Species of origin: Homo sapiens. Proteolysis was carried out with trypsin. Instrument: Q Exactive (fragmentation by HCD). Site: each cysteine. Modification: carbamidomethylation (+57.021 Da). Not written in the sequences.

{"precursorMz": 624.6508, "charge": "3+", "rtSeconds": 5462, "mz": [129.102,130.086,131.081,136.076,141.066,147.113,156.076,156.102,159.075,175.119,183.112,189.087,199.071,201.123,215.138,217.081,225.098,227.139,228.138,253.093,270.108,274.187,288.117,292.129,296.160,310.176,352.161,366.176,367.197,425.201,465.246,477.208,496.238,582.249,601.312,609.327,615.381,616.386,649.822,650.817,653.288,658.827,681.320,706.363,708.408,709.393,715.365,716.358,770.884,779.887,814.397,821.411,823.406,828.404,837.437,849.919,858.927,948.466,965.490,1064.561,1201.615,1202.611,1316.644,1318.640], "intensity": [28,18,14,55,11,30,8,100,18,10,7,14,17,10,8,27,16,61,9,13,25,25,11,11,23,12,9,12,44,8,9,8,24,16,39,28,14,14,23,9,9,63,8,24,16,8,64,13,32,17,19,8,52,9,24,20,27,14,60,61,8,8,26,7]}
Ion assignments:
147.113	y_1 +K
310.176	y_2 +Y
367.197	y_3 +G
496.238	y_4 +E
609.327	y_5 +L
837.437	y_7 +EV
965.490	y_8 +Q
1064.561	y_9 +V
1201.615	y_10 +H
601.312	y_10(2+)
1316.644	y_11 +D
658.827	y_11(2+)
715.365	y_12(2+) +L
779.887	y_13(2+) +E
823.406	y_14(2+) +S
858.927	y_15(2+) +A
156.102	b_1 +[+42.0106]-L
227.139	b_2 +A
129.102	y_1-H2O
130.086	y_1-NH3
948.466	y_8-NH3
649.822	y_11-H2O(2+)
706.363	y_12-H2O(2+)
770.884	y_13-H2O(2+)
814.397	y_14-H2O(2+)
849.919	y_15-H2O(2+)
296.160	b_3-H2O
425.201	b_4-H2O
131.081	int(AS-CO)
141.066	int(AS-H2O)
159.075	int(AS)
189.087	int(SE-CO)
199.071	int(SE-H2O)
217.081	int(SE)
225.098	int(DH-CO)
253.093	int(DH)
270.108	int(ASE-H2O)
288.117	int(ASE)
352.161	int(DHV)
366.176	int(LDH)
465.246	int(LDHV)
136.076	immonium Y
1202.611	y_10 M+1
Top candidate: [+42.0106]-LASELDHVQEVLEGYK (prob. 85%)
Modifications: acetylation on the N-terminus | Chemical formula: C83H130N20O29 | Precursor mass error: -0.4 ppm | Bond coverage: 14 of 15 | Observed mass: 1870.931 Da | Residues whose order the peaks leave open: E10-V11